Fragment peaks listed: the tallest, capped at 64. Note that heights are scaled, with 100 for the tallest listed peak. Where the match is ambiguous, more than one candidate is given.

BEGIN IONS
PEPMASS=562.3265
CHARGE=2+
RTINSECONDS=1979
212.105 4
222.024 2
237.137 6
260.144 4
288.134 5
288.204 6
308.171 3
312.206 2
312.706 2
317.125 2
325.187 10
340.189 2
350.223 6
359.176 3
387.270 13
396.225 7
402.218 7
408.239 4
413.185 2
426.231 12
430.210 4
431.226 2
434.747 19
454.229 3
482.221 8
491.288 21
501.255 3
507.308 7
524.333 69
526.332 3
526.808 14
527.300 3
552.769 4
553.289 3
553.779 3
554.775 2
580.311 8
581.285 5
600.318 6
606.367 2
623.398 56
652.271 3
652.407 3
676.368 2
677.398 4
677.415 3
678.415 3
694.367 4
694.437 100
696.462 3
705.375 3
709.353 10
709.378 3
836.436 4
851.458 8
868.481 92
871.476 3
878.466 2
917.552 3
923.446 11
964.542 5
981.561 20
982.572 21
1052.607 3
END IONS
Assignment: AALC[Propionamide]AVHVIR, 0.99
Theoretical neutral mass: 1122.6332 Da | Mass error: +4.7 ppm | Backbone bonds with an ion: 8 of 9 | Protein: AP-1 complex subunit gamma-1 (AP1G1, O43747) | Stretches of unproven order: I9-R10
Annotated peaks: 237.137 VH internal, 288.204 y2, 308.171 AVH internal, 312.206 y5++, 359.176 ALC[Propionamide] internal, 387.270 y3, 402.218 a4, 426.231 y7-NH3++, 430.210 b4, 434.747 y7++, 482.221 C[Propionamide]AVH internal, 491.288 y8++, 501.255 b5, 507.308 y4-NH3, 524.333 y4, 526.808 y9++, 600.318 b6, 606.367 y5-NH3, 623.398 y5, 677.415 y6-NH3, 694.437 y6, 836.436 b8, 851.458 y7-NH3, 868.481 y7, 964.542 y8-NH3, 981.561 y8, 982.572 y8 13C, 1052.607 y9

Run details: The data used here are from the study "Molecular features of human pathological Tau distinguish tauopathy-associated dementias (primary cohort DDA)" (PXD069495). In terms of species, the sample is from Homo sapiens. Conditions of this sample: material: cerebral cortex; clinical group: chronic traumatic encephalopathy; extract: sarkosyl-insoluble fraction. The digesting enzyme was trypsin. Instrument of acquisition: timsTOF Pro.